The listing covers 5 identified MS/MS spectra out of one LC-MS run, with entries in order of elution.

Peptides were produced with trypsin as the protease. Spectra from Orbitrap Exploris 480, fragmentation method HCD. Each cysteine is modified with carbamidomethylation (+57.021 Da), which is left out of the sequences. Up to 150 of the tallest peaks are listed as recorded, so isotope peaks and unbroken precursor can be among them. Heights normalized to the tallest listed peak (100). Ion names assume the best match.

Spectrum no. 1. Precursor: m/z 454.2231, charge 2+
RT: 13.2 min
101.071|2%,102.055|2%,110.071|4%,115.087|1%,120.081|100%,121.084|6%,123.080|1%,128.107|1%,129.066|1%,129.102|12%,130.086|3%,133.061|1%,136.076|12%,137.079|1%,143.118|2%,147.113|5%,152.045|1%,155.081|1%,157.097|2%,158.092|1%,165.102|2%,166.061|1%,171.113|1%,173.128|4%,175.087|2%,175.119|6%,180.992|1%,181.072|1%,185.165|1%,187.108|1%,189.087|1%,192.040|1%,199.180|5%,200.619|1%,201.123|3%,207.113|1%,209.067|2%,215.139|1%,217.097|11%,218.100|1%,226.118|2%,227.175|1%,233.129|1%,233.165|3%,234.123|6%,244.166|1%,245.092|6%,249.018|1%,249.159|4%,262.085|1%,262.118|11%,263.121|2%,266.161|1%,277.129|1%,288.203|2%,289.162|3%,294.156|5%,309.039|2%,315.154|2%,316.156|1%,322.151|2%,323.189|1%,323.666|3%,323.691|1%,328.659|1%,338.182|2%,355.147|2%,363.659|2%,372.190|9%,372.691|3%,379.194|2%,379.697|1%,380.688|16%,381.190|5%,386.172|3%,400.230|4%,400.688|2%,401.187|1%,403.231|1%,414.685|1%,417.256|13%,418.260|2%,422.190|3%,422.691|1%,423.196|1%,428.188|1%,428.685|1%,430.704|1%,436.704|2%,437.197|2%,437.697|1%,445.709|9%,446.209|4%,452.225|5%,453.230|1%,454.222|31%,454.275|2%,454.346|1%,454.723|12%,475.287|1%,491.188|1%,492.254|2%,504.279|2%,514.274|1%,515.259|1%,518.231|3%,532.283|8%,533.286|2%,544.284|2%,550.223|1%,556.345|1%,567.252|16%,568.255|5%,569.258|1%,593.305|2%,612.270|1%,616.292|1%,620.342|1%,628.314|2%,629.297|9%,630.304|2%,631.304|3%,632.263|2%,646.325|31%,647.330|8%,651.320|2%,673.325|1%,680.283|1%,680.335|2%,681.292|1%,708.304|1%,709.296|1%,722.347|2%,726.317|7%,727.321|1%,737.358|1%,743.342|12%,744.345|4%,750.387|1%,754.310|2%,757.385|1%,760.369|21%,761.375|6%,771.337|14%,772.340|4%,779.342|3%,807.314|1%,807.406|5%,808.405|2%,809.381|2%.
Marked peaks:
120.081 → Imm-F
121.084 → Imm-F isotope
129.102 → y(1)-H2O
130.086 → y(1)-NH3
147.113 → y(1)
234.123 → a(2)
245.092 → b(2)-NH3
262.118 → b(2)
263.121 → b(2) isotope
315.154 → y(5)-NH3++
323.666 → y(5)++
380.688 → y(6)++
381.190 → y(6)++ isotope
400.230 → y(3)-NH3
417.256 → y(3)
418.260 → y(3) isotope
445.709 → precursor-NH3++
446.209 → precursor-NH3++ isotope
454.222 → precursor++
454.723 → precursor++ isotope
491.188 → b(4)
514.274 → y(4)-H2O
515.259 → y(4)-NH3
532.283 → y(4)
533.286 → y(4) isotope
628.314 → y(5)-H2O
629.297 → y(5)-NH3
630.304 → y(5)-NH3 isotope
646.325 → y(5)
647.330 → y(5) isotope
743.342 → y(6)-NH3
744.345 → y(6)-NH3 isotope
760.369 → y(6)
761.375 → y(6) isotope
Best candidate: FNNDNRK, 98%
Modifications: none | Precursor neutral mass: 906.432 Da | Specificity: one end was not made by the enzyme

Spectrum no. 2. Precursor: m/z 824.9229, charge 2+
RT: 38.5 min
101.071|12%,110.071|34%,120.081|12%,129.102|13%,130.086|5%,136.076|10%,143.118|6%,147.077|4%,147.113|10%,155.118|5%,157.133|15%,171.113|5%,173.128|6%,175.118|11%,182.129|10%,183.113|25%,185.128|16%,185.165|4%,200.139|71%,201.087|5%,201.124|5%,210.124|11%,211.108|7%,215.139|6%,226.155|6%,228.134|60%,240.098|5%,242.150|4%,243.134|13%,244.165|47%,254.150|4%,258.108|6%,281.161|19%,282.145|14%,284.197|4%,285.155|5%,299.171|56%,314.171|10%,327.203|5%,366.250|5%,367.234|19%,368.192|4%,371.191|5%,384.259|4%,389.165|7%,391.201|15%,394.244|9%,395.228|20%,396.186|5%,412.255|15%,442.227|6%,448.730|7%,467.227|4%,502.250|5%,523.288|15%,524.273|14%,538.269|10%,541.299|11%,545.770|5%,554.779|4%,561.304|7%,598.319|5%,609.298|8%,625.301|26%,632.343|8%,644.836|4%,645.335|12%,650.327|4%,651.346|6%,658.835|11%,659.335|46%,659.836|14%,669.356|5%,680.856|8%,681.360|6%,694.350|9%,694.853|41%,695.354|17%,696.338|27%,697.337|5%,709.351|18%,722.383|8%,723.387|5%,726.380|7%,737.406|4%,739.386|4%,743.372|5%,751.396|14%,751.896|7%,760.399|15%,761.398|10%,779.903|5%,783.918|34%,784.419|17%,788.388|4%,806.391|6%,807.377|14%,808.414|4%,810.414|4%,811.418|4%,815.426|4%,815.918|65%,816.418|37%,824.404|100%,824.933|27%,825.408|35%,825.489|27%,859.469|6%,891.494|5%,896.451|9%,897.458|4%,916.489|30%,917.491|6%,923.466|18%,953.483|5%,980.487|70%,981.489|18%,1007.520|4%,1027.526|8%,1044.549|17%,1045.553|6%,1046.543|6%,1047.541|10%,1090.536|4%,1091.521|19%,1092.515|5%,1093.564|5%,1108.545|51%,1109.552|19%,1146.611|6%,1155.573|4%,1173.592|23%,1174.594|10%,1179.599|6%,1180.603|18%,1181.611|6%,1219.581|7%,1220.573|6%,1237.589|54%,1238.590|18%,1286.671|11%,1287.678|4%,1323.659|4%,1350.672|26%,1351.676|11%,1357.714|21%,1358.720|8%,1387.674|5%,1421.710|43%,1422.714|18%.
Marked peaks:
101.071 → a(1)
120.081 → Imm-F
129.102 → y(1)-H2O
130.086 → y(1)-NH3
143.118 → int VA-CO
147.113 → y(1)
157.133 → int AL-CO
171.113 → int VA
185.128 → int AL
200.139 → a(2)
210.124 → b(2)-H2O
211.108 → b(2)-NH3
215.139 → int LE-CO
226.155 → y(2)-H2O
228.134 → b(2)
240.098 → int EQ-H2O
243.134 → int LE
244.165 → y(2)
258.108 → int EQ
281.161 → b(3)-H2O
282.145 → b(3)-NH3
284.197 → int VAL
285.155 → int QGV
299.171 → b(3)
314.171 → int ALE
327.203 → y(3)-CH4SO
371.191 → int LEQ
384.259 → a(4)
391.201 → y(3)
394.244 → b(4)-H2O
395.228 → b(4)-NH3
412.255 → b(4)
442.227 → int ALEQ
523.288 → b(5)-H2O
524.273 → b(5)-NH3
538.269 → y(4)
541.299 → b(5)
545.770 → y(10)-H2O++
554.779 → y(10)++
561.304 → y(5)-CH4SO
625.301 → y(5)
632.343 → y(6)-CH4SO
651.346 → b(6)-H2O
669.356 → b(6)
696.338 → y(6)
697.337 → y(6) isotope
709.351 → b(7)-NH3
726.380 → b(7)
760.399 → y(7)-CH4SO
761.398 → y(7)-CH4SO isotope
806.391 → y(7)-H2O
807.377 → y(7)-NH3
808.414 → b(8)-NH3
815.918 → precursor-H2O++
816.418 → precursor-H2O++ isotope
859.469 → y(8)-CH4SO
916.489 → y(9)-CH4SO
917.491 → y(9)-CH4SO isotope
923.466 → y(8)
980.487 → y(9)
981.489 → y(9) isotope
1007.520 → b(10)-NH3
1044.549 → y(10)-CH4SO
1045.553 → y(10)-CH4SO isotope
1090.536 → y(10)-H2O
1091.521 → y(10)-NH3
1092.515 → y(10)-NH3 isotope
1093.564 → b(11)-H2O
1108.545 → y(10)
1109.552 → y(10) isotope
1173.592 → y(11)-CH4SO
1174.594 → y(11)-CH4SO isotope
1219.581 → y(11)-H2O
1237.589 → y(11)
1238.590 → y(11) isotope
1286.671 → y(12)-CH4SO
1287.678 → y(12)-CH4SO isotope
1350.672 → y(12)
1351.676 → y(12) isotope
1357.714 → y(13)-CH4SO
1358.720 → y(13)-CH4SO isotope
1387.674 → b(13)-H2O
1421.710 → y(13)
1422.714 → y(13) isotope
Best candidate: QVALEQGVQASFM[Oxidation]PK, 99%
Modifications: oxidation on M13 | Protein: Type I glutamate--ammonia ligase (glnA, A0A2A2ULF5) | Precursor neutral mass: 1647.831 Da

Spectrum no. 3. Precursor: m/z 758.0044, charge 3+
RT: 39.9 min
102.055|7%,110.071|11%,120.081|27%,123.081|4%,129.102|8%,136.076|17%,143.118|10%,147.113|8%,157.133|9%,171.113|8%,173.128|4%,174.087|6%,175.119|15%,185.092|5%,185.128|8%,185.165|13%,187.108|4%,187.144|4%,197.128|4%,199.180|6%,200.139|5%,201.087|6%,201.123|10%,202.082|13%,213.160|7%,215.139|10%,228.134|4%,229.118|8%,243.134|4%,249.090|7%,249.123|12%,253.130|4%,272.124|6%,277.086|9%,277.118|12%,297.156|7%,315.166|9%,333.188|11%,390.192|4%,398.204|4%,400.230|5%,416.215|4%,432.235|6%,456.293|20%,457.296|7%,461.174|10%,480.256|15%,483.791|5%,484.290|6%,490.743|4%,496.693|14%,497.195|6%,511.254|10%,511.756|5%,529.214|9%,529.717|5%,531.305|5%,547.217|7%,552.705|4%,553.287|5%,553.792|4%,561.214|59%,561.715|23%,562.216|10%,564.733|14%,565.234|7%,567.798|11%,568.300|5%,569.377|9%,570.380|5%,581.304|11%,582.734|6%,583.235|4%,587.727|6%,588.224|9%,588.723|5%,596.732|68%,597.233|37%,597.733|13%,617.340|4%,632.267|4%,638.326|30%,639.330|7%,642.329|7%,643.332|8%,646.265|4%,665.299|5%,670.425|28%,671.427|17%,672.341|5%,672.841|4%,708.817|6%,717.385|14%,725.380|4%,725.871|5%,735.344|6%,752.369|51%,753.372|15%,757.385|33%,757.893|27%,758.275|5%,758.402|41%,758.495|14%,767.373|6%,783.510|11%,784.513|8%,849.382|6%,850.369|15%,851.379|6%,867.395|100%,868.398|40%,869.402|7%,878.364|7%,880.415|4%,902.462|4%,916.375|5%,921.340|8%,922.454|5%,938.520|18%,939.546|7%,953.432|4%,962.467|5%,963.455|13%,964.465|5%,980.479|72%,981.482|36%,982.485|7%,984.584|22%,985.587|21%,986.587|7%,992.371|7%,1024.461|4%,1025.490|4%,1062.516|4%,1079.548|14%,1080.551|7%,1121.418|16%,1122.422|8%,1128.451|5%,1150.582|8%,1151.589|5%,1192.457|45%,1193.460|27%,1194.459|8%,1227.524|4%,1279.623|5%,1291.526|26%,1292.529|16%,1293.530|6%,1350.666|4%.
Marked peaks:
102.055 → Imm-E
110.071 → Imm-H
120.081 → Imm-F
136.076 → Imm-Y
143.118 → int AV-CO
171.113 → int AV
175.119 → y(1)
185.165 → int VI-CO
201.087 → int AE
201.123 → int ID-CO
213.160 → int VI
229.118 → int ID
249.090 → a(2)
249.123 → int TF
272.124 → int AEA
277.086 → b(2)
333.188 → y(3)
461.174 → b(7)++
480.256 → y(4)
490.743 → y(9)++
496.693 → b(8)++
497.195 → b(8)++ isotope
552.705 → b(9)-NH3++
561.214 → b(9)++
561.715 → b(9)++ isotope
562.216 → b(9)++ 2nd isotope
581.304 → y(5)
587.727 → b(10)-H2O++
588.224 → b(10)-NH3++
588.723 → b(10)-NH3++ isotope
596.732 → b(10)++
597.233 → b(10)++ isotope
597.733 → b(10)++ 2nd isotope
638.326 → y(6)
639.330 → y(6) isotope
646.265 → b(11)++
735.344 → y(7)-NH3
752.369 → y(7)
753.372 → y(7) isotope
849.382 → y(8)-H2O
850.369 → y(8)-NH3
851.379 → y(8)-NH3 isotope
867.395 → y(8)
868.398 → y(8) isotope
869.402 → y(8) 2nd isotope
921.340 → b(7)
962.467 → y(9)-H2O
963.455 → y(9)-NH3
964.465 → y(9)-NH3 isotope
980.479 → y(9)
981.482 → y(9) isotope
982.485 → y(9) 2nd isotope
992.371 → b(8)
1062.516 → y(10)-NH3
1079.548 → y(10)
1080.551 → y(10) isotope
1121.418 → b(9)
1122.422 → b(9) isotope
1150.582 → y(11)
1151.589 → y(11) isotope
1192.457 → b(10)
1193.460 → b(10) isotope
1194.459 → b(10) 2nd isotope
1227.524 → b(11)-CH4SO
1279.623 → y(12)
1291.526 → b(11)
1292.529 → b(11) isotope
1293.530 → b(11) 2nd isotope
1350.666 → y(13)
Best candidate: M[Oxidation]ENETHYAEAVIDNGTFGTR isolated at M+1, 99%
Modifications: oxidation on M1 | Protein: Polyribonucleotide nucleotidyltransferase (pnp, A0A2A2UG77) | Precursor neutral mass: 2270.991 Da (M+1 peak)

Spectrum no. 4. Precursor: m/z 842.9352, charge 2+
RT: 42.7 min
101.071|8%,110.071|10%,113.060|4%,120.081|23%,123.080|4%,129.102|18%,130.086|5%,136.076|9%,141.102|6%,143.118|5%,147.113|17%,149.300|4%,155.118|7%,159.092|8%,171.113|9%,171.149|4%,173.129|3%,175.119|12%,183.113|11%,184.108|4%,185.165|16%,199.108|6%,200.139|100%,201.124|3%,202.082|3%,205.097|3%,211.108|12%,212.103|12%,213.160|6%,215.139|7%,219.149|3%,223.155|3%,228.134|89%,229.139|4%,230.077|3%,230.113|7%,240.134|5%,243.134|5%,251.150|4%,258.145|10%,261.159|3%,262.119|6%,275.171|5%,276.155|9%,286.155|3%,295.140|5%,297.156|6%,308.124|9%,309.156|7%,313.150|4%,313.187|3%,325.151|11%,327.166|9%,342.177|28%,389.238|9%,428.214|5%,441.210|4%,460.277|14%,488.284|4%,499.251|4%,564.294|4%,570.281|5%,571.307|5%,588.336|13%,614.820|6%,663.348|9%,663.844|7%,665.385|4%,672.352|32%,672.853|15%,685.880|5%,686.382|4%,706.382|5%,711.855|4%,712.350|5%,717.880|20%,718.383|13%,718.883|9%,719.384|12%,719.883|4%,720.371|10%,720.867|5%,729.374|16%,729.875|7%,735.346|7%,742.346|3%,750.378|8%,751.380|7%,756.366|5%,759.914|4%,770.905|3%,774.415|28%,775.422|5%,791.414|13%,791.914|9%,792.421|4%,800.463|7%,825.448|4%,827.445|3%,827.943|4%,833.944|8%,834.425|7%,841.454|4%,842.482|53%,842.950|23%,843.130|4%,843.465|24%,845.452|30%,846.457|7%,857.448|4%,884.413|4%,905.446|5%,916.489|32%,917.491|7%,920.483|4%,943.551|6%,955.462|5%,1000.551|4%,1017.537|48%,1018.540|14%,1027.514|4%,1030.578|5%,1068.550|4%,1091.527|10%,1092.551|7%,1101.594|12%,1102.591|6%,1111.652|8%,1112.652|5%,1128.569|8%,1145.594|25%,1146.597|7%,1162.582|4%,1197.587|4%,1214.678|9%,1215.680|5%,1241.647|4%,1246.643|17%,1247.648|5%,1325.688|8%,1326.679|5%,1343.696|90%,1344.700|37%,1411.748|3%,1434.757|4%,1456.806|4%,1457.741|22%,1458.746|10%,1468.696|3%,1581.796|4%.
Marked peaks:
101.071 → Imm-Q
129.102 → y(1)-H2O
130.086 → y(1)-NH3
147.113 → y(1)
159.092 → Imm-W
171.113 → int PT-CO
184.108 → int NP-CO
199.108 → int PT
200.139 → a(2)
211.108 → b(2)-NH3
212.103 → int NP
215.139 → int LQ[Deamidated]-CO
228.134 → b(2)
229.139 → b(2) isotope
230.113 → int TQ
243.134 → int LQ[Deamidated]
258.145 → y(2)-H2O
276.155 → y(2)
295.140 → int NPT-H2O
309.156 → int PTQ-H2O
313.150 → int NPT
313.187 → int QAL
325.151 → b(3)-NH3
327.166 → int PTQ
342.177 → b(3)
389.238 → y(3)
428.214 → int PTQT
441.210 → int NPTQ
460.277 → y(4)
499.251 → int PTQTA
564.294 → y(10)-H2O++
571.307 → y(5)-NH3
588.336 → y(5)
614.820 → y(11)-H2O++
663.348 → y(12)-H2O++
663.844 → y(12)-H2O++ isotope
672.352 → y(12)++
672.853 → y(12)++ isotope
720.371 → y(13)-H2O++
720.867 → y(13)-H2O++ isotope
729.374 → y(13)++
729.875 → y(13)++ isotope
774.415 → y(6)
775.422 → y(6) isotope
834.425 → precursor-NH3++
845.452 → y(7)
846.457 → y(7) isotope
916.489 → y(8)
917.491 → y(8) isotope
1017.537 → y(9)
1018.540 → y(9) isotope
1128.569 → y(10)-NH3
1145.594 → y(10)
1146.597 → y(10) isotope
1246.643 → y(11)
1247.648 → y(11) isotope
1325.688 → y(12)-H2O
1343.696 → y(12)
1344.700 → y(12) isotope
1457.741 → y(13)
1458.746 → y(13) isotope
Best candidate: NINPTQTAAWQALQ[Deamidated]K, 98%
Modifications: deamidation on Q14 | Precursor neutral mass: 1683.856 Da

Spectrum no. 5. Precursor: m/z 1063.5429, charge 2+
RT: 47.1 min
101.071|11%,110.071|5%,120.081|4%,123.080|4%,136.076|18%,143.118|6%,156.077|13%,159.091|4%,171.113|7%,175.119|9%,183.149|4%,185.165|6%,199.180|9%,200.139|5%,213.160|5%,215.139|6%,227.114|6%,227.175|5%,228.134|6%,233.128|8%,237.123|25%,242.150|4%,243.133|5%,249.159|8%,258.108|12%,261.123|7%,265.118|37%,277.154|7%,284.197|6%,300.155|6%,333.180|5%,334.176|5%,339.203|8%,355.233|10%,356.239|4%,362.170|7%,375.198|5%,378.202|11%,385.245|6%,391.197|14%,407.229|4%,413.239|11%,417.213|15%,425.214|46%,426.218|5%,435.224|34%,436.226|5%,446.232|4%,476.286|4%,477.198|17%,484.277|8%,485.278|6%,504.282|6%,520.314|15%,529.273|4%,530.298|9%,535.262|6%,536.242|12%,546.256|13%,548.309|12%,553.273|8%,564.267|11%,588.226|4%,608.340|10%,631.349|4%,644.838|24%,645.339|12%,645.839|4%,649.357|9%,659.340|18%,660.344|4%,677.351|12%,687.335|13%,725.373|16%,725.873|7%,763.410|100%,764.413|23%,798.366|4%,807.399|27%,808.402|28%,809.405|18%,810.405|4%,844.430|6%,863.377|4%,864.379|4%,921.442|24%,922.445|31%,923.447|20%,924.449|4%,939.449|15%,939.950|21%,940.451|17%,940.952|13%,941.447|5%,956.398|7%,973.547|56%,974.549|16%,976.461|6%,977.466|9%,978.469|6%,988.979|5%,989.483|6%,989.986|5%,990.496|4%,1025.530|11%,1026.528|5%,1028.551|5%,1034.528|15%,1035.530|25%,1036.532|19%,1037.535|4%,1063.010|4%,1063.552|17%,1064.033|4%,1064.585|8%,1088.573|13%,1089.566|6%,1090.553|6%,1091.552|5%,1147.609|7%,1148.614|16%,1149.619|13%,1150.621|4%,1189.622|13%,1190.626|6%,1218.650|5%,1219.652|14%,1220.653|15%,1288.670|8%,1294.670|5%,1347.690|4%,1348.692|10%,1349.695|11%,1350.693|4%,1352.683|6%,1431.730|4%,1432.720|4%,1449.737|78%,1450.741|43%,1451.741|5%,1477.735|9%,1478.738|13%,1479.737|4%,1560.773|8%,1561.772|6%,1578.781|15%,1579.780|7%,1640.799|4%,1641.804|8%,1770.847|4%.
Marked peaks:
101.071 → Imm-Q
136.076 → Imm-Y
175.119 → y(1)
199.180 → a(2)
227.175 → b(2)
355.233 → b(3)
356.239 → b(3) isotope
375.198 → y(3)
446.232 → y(4)
484.277 → b(4)
529.273 → y(5)-H2O
807.399 → y(7)
808.402 → y(7) isotope
809.405 → y(7) 2nd isotope
810.405 → y(7) 3rd isotope
921.442 → y(8)
922.445 → y(8) isotope
923.447 → y(8) 2nd isotope
924.449 → y(8) 3rd isotope
939.950 → y(16)-H2O++
940.451 → y(16)-H2O++ isotope
940.952 → y(16)-H2O++ 2nd isotope
941.447 → y(16)-H2O++ 3rd isotope
976.461 → b(8)
977.466 → b(8) isotope
978.469 → b(8) 2nd isotope
1034.528 → y(9)
1035.530 → y(9) isotope
1036.532 → y(9) 2nd isotope
1037.535 → y(9) 3rd isotope
1147.609 → y(10)
1148.614 → y(10) isotope
1149.619 → y(10) 2nd isotope
1150.621 → y(10) 3rd isotope
1218.650 → y(11)
1219.652 → y(11) isotope
1220.653 → y(11) 2nd isotope
1347.690 → y(12)
1348.692 → y(12) isotope
1349.695 → y(12) 2nd isotope
1350.693 → y(12) 3rd isotope
Best candidate: LIQEYEEALLNPYTAAER isolated at M+3, 90%
Modifications: none | Precursor neutral mass: 2125.071 Da (M+3 peak)